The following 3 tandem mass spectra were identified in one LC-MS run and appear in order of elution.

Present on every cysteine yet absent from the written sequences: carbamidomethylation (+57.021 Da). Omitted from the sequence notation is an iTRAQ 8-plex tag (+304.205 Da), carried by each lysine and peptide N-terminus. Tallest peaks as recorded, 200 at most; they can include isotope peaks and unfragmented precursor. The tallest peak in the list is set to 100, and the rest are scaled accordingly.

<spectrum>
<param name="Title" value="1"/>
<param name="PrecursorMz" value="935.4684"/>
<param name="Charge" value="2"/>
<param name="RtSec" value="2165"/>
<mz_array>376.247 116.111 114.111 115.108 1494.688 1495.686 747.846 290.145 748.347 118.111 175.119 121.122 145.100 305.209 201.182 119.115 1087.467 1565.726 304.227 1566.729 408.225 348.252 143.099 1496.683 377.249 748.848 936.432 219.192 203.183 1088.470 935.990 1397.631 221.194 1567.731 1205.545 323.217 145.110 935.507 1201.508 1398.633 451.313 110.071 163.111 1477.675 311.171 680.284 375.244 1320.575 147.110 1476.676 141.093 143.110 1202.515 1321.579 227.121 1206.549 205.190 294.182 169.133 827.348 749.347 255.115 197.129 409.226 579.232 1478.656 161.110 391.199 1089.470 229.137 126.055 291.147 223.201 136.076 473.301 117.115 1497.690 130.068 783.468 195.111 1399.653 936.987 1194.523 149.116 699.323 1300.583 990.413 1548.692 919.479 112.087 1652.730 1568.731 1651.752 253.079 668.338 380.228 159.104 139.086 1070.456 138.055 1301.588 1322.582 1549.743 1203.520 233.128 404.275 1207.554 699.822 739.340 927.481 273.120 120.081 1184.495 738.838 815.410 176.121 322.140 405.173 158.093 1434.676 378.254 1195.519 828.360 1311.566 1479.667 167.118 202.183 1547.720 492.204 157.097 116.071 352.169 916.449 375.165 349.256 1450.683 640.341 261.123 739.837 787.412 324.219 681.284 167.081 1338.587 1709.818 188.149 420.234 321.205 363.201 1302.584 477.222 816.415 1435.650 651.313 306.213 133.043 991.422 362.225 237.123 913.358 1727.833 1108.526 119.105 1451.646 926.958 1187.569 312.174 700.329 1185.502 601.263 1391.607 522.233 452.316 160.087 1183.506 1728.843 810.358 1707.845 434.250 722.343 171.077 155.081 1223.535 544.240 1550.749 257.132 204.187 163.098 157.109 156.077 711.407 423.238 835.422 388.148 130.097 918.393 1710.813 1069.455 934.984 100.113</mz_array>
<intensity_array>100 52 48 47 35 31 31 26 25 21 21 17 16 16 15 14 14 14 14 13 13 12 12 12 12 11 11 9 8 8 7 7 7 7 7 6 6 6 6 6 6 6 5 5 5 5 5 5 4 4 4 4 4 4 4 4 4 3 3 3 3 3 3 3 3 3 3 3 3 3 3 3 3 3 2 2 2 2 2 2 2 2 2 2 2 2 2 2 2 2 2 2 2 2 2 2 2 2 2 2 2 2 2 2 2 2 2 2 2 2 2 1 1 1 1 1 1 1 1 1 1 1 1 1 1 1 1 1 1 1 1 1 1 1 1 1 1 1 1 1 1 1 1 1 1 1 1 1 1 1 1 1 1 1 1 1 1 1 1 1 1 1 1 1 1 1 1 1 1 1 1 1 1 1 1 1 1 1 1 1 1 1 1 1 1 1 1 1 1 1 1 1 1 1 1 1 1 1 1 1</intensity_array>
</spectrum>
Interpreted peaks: 112.087 (Imm-R-NH3) | 114.111 (reporter) | 115.108 (reporter) | 116.111 (reporter) | 117.115 (reporter) | 118.111 (reporter) | 119.105 (reporter) | 119.115 (reporter) | 121.122 (reporter) | 136.076 (Imm-Y) | 157.109 (y1-H2O) | 158.093 (y1-NH3) | 167.118 (internal PP-CO) | 169.133 (internal PV-CO) | 175.119 (y1) | 176.121 (y1 M+1) | 195.111 (internal PP) | 197.129 (internal PV) | 233.128 (internal PY-CO) | 261.123 (internal PY) | 273.120 (y2-NH3) | 290.145 (y2) | 291.147 (y2 M+1) | 294.182 (internal PPV) | 311.171 (internal PVN) | 312.174 (internal PVN M+1) | 348.252 (a1) | 349.256 (a1 M+1) | 375.165 (internal NPY) | 376.247 (b1) | 377.249 (b1 M+1) | 378.254 (b1 M+2) | 388.148 (y3-NH3) | 405.173 (y3) | 408.225 (internal PPVN) | 409.226 (internal PPVN M+1) | 473.301 (b2) | 492.204 (y4) | 522.233 (internal NPYF) | 544.240 (y9²⁺) | 579.232 (y5) | 601.263 (y10²⁺) | 668.338 (internal PPVNPY) | 680.284 (y6) | 681.284 (y6 M+1) | 699.323 (y12²⁺) | 699.822 (y12²⁺ M+1) | 700.329 (y12²⁺ M+2) | 738.838 (y13-H2O²⁺) | 739.340 (y13-NH3²⁺) | 739.837 (y13-NH3²⁺ M+1) | 747.846 (y13²⁺) | 748.347 (y13²⁺ M+1) | 748.848 (y13²⁺ M+2) | 749.347 (y13²⁺ M+3) | 783.468 (b5) | 827.348 (y7) | 926.958 (p-NH3²⁺) | 990.413 (y8) | 991.422 (y8 M+1) | 1069.455 (y9-H2O) | 1087.467 (y9) | 1088.470 (y9 M+1) | 1089.470 (y9 M+2) | 1183.506 (y10-H2O) | 1184.495 (y10-NH3) | 1185.502 (y10-NH3 M+1) | 1201.508 (y10) | 1202.515 (y10 M+1) | 1203.520 (y10 M+2) | 1300.583 (y11) | 1301.588 (y11 M+1) | 1302.584 (y11 M+2) | 1397.631 (y12) | 1398.633 (y12 M+1) | 1476.676 (y13-H2O) | 1477.675 (y13-H2O M+1) | 1494.688 (y13) | 1495.686 (y13 M+1) | 1496.683 (y13 M+2) | 1497.690 (y13 M+3)
First choice: APPVNPYFTSSDDR
Match probability: 0.99
Chemical formula: C76[13C]7H124N21[15N]O27
Monoisotopic mass: 1868.9211 Da
Matched intensity: 66%
Measured neutral mass: 1868.922 Da
Stretches of unproven order: none

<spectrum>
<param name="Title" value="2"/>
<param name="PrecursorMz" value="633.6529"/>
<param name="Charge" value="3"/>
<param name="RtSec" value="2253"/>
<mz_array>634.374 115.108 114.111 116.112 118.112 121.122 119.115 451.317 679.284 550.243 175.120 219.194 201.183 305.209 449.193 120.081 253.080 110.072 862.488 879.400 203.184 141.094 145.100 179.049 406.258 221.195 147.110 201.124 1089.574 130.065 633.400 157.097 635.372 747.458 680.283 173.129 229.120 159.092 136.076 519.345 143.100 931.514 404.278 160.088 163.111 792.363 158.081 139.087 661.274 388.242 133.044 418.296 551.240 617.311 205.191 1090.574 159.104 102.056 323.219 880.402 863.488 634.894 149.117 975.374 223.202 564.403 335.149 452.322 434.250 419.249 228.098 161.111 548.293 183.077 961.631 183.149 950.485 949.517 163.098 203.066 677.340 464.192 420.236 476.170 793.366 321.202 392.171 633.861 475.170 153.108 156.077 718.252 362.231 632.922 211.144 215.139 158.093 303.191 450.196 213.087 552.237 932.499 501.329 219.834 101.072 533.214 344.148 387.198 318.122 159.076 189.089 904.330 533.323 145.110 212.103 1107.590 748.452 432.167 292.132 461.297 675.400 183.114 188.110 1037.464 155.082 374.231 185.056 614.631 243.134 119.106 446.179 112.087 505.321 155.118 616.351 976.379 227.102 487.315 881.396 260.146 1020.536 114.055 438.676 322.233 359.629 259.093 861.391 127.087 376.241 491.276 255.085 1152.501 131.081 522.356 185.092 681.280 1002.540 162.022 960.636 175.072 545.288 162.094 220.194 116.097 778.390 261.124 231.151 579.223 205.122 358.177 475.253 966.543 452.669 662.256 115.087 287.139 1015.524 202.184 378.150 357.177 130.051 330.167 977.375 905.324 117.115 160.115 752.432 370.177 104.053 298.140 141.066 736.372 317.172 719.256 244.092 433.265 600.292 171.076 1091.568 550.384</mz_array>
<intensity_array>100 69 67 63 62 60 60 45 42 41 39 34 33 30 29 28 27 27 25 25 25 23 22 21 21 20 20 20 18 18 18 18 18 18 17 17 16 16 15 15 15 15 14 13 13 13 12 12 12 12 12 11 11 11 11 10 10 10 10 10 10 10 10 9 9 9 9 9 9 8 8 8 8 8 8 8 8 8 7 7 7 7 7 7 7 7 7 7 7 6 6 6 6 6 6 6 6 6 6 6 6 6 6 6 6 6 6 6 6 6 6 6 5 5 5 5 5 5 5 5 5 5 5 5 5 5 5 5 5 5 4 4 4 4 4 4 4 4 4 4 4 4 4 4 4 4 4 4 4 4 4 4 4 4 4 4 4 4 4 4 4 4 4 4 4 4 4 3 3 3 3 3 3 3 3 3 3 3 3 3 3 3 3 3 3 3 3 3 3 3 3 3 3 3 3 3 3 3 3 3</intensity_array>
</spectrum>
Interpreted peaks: 102.056 (Imm-E) | 112.087 (Imm-R-NH3) | 114.111 (reporter) | 115.108 (reporter) | 116.112 (reporter) | 117.115 (reporter) | 118.112 (reporter) | 119.106 (reporter) | 119.115 (reporter) | 121.122 (reporter) | 133.044 (Imm-C(cam)) | 158.093 (y1-NH3) | 175.120 (y1) | 318.122 (y2-NH3) | 330.167 (internal SLE) | 335.149 (y2) | 344.148 (internal DID) | 392.171 (y3) | 406.258 (b1) | 432.167 (y4-NH3) | 449.193 (y4) | 450.196 (y4 M+1) | 501.329 (b2-H2O) | 519.345 (b2) | 533.214 (y5-NH3) | 550.243 (y5) | 616.351 (b3-H2O) | 661.274 (y6-H2O) | 662.256 (y6-NH3) | 679.284 (y6) | 680.283 (y6 M+1) | 747.458 (b4) | 792.363 (y7) | 793.366 (y7 M+1) | 861.391 (y8-H2O) | 862.488 (b5) | 863.488 (b5 M+1) | 879.400 (y8) | 880.402 (y8 M+1) | 931.514 (b6-H2O) | 949.517 (b6) | 1002.540 (b7-H2O) | 1037.464 (y10) | 1089.574 (b8-H2O) | 1090.574 (b8-H2O M+1) | 1091.568 (b8-H2O M+2) | 1107.590 (b8) | 1152.501 (y11)
First choice: TIDIDSASLETGGCR
Match probability: 0.99
Chemical formula: C70[13C]7H131N22[15N]O30S
Monoisotopic mass: 1897.9358 Da
Matched intensity: 40%
Source protein: Putative Integrin alpha-PS2 (C7M84_023870, A0A3R7MQ57)
Species: Penaeus vannamei
Measured neutral mass: 1897.937 Da
Stretches of unproven order: D3-I4

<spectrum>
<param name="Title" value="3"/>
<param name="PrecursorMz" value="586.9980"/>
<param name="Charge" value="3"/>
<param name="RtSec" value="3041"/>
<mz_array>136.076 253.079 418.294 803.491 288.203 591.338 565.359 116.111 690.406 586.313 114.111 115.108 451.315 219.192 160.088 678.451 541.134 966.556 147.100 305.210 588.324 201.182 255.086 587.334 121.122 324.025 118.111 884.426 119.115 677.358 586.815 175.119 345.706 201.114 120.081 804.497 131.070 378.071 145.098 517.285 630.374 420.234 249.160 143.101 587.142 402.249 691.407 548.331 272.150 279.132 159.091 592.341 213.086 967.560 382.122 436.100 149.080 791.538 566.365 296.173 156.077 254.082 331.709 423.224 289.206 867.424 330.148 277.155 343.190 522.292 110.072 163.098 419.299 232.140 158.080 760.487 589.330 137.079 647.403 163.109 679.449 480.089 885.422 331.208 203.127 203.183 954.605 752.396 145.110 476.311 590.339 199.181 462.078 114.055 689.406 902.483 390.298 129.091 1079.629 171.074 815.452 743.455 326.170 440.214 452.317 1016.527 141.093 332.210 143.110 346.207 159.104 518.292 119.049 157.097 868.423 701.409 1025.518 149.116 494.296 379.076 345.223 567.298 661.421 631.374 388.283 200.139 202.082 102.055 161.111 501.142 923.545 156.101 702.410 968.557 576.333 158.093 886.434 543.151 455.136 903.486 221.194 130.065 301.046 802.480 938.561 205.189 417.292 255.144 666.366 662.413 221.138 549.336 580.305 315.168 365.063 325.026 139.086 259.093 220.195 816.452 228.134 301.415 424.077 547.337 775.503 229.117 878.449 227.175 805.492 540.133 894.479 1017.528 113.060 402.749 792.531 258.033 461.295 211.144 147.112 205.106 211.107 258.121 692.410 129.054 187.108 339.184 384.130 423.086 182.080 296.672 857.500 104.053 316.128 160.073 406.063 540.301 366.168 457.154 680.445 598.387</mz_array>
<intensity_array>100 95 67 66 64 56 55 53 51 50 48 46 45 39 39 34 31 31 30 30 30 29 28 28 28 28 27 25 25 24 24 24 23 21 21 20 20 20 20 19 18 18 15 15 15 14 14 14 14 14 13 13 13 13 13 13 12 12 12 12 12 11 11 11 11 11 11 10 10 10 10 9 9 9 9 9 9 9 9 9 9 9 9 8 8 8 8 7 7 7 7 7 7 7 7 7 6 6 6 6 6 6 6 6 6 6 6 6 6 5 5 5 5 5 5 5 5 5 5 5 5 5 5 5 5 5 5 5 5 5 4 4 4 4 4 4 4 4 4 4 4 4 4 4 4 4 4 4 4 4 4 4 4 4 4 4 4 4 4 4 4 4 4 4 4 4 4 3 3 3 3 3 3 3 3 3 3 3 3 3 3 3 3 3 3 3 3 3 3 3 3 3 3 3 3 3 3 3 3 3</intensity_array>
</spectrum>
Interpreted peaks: 114.111 (reporter) | 115.108 (reporter) | 116.111 (reporter) | 118.111 (reporter) | 119.115 (reporter) | 121.122 (reporter) | 158.093 (y1-NH3) | 159.091 (Imm-W) | 175.119 (y1) | 232.140 (y2) | 305.210 (intact tag) | 331.208 (y3) | 390.298 (a1) | 418.294 (b1) | 419.299 (b1 M+1) | 517.285 (y4) | 518.292 (y4 M+1) | 630.374 (b3) | 631.374 (b3 M+1) | 701.409 (y6) | 702.410 (y6 M+1) | 743.455 (b4) | 815.452 (y7) | 816.452 (y7 M+1) | 857.500 (b5) | 902.483 (y8) | 903.486 (y8 M+1) | 1016.527 (y9) | 1017.528 (y9 M+1)
First choice: IPDLNSNLAWVGR
Match probability: 0.90
Chemical formula: C72[13C]7H127N22[15N]O22
Monoisotopic mass: 1757.9731 Da
Matched intensity: 19%
Source protein: Uncharacterized protein (C7M84_009146, A0A3R7M492)
Species: Penaeus vannamei
Measured neutral mass: 1757.972 Da
Stretches of unproven order: P2-D3, L8-A9

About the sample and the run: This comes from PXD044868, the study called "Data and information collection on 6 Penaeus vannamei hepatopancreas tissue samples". The sample analysed here came from Penaeus vannamei. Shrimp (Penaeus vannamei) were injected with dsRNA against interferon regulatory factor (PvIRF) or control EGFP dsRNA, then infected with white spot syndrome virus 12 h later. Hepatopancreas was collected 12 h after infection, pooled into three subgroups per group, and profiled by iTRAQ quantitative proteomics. The sample: material: hepatopancreas; treatment: white spot syndrome virus infection; time: 12 h post infection. Digestion: trypsin. Run on Q Exactive HF.